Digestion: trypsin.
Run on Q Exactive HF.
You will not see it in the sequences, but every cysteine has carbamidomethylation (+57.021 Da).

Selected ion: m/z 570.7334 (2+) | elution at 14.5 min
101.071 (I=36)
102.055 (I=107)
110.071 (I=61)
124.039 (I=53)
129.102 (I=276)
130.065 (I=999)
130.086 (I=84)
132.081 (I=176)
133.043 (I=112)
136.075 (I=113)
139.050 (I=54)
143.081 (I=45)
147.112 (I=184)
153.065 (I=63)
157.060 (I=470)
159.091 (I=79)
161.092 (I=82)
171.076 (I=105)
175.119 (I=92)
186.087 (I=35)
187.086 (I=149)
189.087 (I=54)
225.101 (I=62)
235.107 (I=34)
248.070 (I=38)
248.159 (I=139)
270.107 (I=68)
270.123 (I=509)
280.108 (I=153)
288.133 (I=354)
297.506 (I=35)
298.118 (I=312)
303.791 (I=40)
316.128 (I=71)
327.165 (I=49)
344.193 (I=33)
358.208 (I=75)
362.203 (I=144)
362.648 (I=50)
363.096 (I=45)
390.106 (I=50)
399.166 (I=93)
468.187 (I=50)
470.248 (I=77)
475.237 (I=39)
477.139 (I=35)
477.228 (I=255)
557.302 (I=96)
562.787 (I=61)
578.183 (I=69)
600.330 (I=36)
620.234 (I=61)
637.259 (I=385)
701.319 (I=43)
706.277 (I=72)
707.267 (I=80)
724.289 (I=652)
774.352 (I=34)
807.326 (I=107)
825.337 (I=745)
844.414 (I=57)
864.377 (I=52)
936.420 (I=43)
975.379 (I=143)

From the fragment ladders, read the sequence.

The precursor is at m/z 570.7334, its charge is 2+, and its neutral mass is 1139.452 Da.

Start at 19.018 (water plus a proton) and follow the y series from the C-terminus:
y1 147.112: +128.094 = K
y2 248.159: +101.047 = T
y3 362.203: +114.044 = N
y4 477.228: +115.025 = D
y5 637.259: +160.031 = C(+57.02)
y6 724.289: +87.030 = S
y7 825.337: +101.048 = T
The last y ion falls 315.12 short of MH+, which corresponds to a gap, perhaps E + W

From these steps alone: [315.12 Da]TSCDNTK.

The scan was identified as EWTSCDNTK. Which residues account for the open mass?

EW weighs 315.122, for the gap of 315.12.
Total: 1139.455 Da calculated, 1139.452 Da from the precursor.

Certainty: very high
Matched peaks:
* 102.055 = a_1
* 129.102 = y_1-H2O
* 130.086 = y_1-NH3
* 133.043 = Imm-C(cam)
* 147.112 = y_1
* 159.091 = Imm-W
* 161.092 = int. TS-CO
* 171.076 = int. TS-H2O
* 189.087 = int. TS
* 248.070 = int. SC
* 248.159 = y_2
* 288.133 = a_2
* 298.118 = b_2-H2O
* 316.128 = b_2
* 344.193 = y_3-H2O
* 362.203 = y_3
* 362.648 = y_6 2+
* 363.096 = int. SCD
* 390.106 = int. CDN
* 399.166 = b_3-H2O
* 477.139 = int. SCDN
* 477.228 = y_4
* 620.234 = y_5-NH3
* 637.259 = y_5
* 706.277 = y_6-H2O
* 707.267 = y_6-NH3
* 724.289 = y_6
* 807.326 = y_7-H2O
* 825.337 = y_7